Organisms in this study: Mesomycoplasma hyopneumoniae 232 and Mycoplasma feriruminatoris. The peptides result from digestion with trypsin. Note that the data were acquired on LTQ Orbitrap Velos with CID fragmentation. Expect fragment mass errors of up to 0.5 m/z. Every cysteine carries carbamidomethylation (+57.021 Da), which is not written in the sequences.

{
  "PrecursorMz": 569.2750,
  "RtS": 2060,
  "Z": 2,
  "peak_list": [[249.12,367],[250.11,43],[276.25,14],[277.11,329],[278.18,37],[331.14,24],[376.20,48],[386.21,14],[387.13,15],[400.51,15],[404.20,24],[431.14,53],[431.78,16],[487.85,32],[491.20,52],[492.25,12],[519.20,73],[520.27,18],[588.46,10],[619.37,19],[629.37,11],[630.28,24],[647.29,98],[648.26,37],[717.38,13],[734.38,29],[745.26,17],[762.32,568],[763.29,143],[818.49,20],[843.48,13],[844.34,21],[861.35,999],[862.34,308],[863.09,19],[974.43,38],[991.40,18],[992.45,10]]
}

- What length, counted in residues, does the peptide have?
  Residues: 9.

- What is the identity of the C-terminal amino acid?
  That is lysine (K).

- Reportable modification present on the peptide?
  No.

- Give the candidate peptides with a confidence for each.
  YLVDQDQEK [99%]

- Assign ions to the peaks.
  m/z 404.20: y3
m/z 519.20: y4
m/z 647.29: y5
m/z 762.32: y6
m/z 861.35: y7
m/z 431.14: y7^2
m/z 487.85: y8^2
m/z 277.11: b2
m/z 376.20: b3
m/z 491.20: b4
m/z 734.38: b6
m/z 991.40: b8
m/z 630.28: y5-NH3
m/z 249.12: a2
m/z 492.25: b4 13C
m/z 520.27: y4 13C
m/z 648.26: y5 13C
m/z 763.29: y6 13C
m/z 992.45: b8 13C

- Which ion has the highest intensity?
  The ion at m/z 861.35 is y7, corresponding to the last 7 residues (VDQDQEK), charge 1+.

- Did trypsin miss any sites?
  Count: 0.

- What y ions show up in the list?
  y3, y4, y5, y6, y7 and y8.